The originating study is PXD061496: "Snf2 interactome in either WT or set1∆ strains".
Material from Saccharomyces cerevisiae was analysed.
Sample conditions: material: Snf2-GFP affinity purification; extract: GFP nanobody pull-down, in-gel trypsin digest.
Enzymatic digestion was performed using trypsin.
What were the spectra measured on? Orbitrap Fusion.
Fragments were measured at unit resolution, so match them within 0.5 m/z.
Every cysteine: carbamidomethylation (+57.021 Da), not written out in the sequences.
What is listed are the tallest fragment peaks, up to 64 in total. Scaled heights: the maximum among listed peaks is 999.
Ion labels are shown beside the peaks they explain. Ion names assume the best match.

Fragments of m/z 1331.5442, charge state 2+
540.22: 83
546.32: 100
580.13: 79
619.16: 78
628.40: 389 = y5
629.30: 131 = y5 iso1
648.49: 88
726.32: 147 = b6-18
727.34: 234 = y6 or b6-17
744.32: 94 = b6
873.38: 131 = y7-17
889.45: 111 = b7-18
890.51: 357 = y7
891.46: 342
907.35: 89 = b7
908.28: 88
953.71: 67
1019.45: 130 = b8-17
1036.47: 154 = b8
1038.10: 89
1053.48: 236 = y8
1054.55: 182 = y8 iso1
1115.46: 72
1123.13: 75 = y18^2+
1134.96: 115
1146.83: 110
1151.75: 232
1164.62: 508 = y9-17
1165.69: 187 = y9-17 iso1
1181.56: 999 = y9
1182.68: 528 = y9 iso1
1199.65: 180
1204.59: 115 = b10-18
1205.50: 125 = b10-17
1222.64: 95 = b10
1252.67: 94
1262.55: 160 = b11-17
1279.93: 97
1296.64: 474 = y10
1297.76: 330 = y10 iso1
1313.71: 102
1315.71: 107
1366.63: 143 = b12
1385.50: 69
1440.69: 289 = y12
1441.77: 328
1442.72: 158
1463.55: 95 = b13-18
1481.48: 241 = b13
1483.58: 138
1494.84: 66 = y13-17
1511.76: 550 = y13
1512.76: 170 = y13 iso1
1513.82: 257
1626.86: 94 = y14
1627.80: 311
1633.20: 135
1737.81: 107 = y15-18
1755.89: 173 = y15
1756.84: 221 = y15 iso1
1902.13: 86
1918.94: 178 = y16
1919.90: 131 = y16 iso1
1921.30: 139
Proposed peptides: {"NTSDYYYEDAGSN[Deamidated]QYYVTQHDK": "98%"}
PTMs: deamidation on N13; Molecular formula: C116H156N28O45; Calculated mass: 2661.0779 Da; Explained intensity: 69%; Cleavages seen: 11 of 21; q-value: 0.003; Source protein: SWI/SNF chromatin-remodeling complex subunit SWI1 (SWI1, P09547); Residues: 773-794; Measured neutral mass: 2661.074 Da